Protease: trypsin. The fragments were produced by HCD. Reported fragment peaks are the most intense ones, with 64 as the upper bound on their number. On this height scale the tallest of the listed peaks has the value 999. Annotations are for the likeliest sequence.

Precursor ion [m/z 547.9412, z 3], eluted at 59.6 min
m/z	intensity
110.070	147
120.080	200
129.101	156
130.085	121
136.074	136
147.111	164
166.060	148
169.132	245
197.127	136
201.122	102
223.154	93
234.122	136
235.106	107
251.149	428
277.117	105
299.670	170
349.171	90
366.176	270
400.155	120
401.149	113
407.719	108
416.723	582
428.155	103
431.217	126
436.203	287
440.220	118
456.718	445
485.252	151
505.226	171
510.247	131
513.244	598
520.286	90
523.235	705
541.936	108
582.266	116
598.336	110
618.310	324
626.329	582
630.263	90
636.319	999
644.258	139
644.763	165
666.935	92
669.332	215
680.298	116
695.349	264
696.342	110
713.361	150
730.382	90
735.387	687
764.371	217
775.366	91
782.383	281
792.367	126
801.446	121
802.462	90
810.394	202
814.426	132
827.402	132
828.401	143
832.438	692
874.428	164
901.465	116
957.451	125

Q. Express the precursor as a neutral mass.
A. 1640.802 Da, the result of (m/z minus 1.00728) times 3.

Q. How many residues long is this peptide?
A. 15 residues.

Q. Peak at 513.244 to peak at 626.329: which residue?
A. Gap: 113.085 | Match: leucine or isoleucine (L/I) | Residue mass: 113.084

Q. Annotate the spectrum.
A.
ion	m/z
y_1	147.111
y_3	349.171
y_4	436.203
y_5	523.235
y_6	636.319
y_7	735.387
y_8	832.438
y_8^2	416.723
y_13^2	696.342
y_14^3	510.247
b_2	251.149
b_3	366.176
b_4	513.244
b_5	626.329
b_6	713.361
y_1-H2O	129.101
y_1-NH3	130.085
y_5-H2O	505.226
y_6-H2O	618.310
y_8-H2O	814.426
y_8-H2O^2	407.719
y_9-NH3^2	456.718
b_6-H2O	695.349
b_7-H2O	792.367
a_2	223.154
a_4	485.252
a_5	598.336
prec-H2O^3	541.936
internal-PV-CO	169.132
internal-PV	197.127
internal-LS	201.122
imm. H	110.070
imm. F	120.080

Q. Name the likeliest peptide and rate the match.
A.
  IHDFLSN[Ammonia-loss]PVLSSSDK - highly likely